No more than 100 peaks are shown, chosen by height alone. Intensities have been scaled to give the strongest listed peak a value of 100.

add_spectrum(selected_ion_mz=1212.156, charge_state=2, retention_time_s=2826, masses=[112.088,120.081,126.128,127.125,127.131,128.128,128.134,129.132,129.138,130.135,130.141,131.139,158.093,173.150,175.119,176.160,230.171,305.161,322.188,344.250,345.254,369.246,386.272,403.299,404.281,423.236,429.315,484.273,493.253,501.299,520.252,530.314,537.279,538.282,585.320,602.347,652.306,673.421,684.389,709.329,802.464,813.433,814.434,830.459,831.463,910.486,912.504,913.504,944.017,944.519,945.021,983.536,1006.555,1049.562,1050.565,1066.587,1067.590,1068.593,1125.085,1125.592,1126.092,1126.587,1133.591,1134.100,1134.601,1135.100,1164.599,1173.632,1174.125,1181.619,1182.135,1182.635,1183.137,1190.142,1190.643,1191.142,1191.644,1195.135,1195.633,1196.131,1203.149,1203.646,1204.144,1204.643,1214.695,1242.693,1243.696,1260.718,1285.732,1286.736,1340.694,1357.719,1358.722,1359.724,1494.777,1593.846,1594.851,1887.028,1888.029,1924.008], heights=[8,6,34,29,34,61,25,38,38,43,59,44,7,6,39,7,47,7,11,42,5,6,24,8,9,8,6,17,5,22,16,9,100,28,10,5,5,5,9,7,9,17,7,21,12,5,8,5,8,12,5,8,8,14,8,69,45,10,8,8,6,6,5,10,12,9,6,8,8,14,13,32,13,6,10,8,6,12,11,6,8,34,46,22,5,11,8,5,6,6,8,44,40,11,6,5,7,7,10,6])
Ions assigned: 175.119 [y1]; 322.188 [y2]; 423.236 [y3]; 537.279 [y4]; 652.306 [y5]; 709.329 [y6]; 1066.587 [y7]; 1181.619 [y8]; 1494.777 [y11]; 1593.846 [y12]; 386.272 [b1]; 501.299 [b2]; 602.347 [b3]; 830.459 [b5]; 1242.693 [b9]; 1357.719 [b10]; 1887.028 [b13]; 944.017 [b13++]; 158.093 [y1-NH3]; 305.161 [y2-NH3]; 520.252 [y4-NH3]; 1049.562 [y7-NH3]; 484.273 [b2-NH3]; 585.320 [b3-NH3]; 684.389 [b4-NH3]; 813.433 [b5-NH3]; 912.504 [b6-NH3]; 983.536 [b7-NH3]; 1340.694 [b10-NH3]; 802.464 [a5]; 1214.695 [a9]; 1203.149 [parent-H2O++]; 1203.646 [parent-NH3++]; 530.314 [int DK[TMT6plex]G]; 112.088 [imm R-NH3]; 120.081 [imm F]; 230.171 [intact tag]; 126.128 [tag reporter]; 127.125 [tag reporter]; 127.131 [tag reporter]; 128.128 [tag reporter]; 128.134 [tag reporter]; 129.132 [tag reporter]; 129.138 [tag reporter]; 130.135 [tag reporter]; 130.141 [tag reporter]; 131.139 [tag reporter]; 538.282 [y4 isotope]; 814.434 [b5-NH3 isotope]; 831.463 [b5 isotope]; 913.504 [b6-NH3 isotope]; 944.519 [b13++ isotope]; 945.021 [b13++ 2nd isotope]; 1050.565 [y7-NH3 isotope]; 1067.590 [y7 isotope]; 1068.593 [y7 2nd isotope]; 1204.144 [parent-NH3++ isotope]; 1204.643 [parent-NH3++ 2nd isotope]; 1243.696 [b9 isotope]; 1358.722 [b10 isotope]; 1359.724 [b10 2nd isotope]; 1594.851 [y12 isotope]; 1888.029 [b13 isotope]
Proposed sequence: [TMT6plex]-RDTVEVALEDK[TMT6plex]GDNTFR [99%]
Formula: C98[13C]8H173N27[15N]2O35; Calculated mass: 2422.2858 Da; Explained intensity: 80%; Backbone bonds with an ion: 13 of 16; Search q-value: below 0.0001; From protein: Filamin-C (Flnc, Q8VHX6); Position in protein: 422-438; Protein's organism: Mus musculus; Precursor neutral mass: 2422.297 Da; Residues whose order the peaks leave open: V4-E5, A7-E9

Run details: Organism of origin: Mus musculus. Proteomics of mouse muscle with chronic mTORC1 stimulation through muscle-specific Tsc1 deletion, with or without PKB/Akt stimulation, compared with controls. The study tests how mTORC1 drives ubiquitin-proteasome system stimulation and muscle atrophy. Conditions of this sample: material: skeletal muscle. For digestion, trypsin was used. These spectra were measured on Q Exactive HF.